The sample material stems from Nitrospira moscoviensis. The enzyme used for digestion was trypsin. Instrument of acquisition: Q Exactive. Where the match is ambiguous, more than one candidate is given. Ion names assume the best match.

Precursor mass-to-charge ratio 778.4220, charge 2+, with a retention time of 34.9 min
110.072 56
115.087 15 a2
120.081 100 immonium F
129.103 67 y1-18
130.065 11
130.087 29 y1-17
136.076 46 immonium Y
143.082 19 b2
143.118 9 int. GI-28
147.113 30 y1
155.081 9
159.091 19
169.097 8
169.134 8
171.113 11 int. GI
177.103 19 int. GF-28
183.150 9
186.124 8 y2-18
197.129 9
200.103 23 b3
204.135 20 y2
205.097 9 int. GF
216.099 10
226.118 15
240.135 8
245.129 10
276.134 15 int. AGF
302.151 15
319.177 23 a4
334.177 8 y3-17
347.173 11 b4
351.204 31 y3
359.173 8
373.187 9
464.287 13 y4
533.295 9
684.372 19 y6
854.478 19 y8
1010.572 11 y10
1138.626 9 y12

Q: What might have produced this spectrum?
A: AAGFAGAGVGIGYIFGK [confident]

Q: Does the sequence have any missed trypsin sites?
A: No missed sites.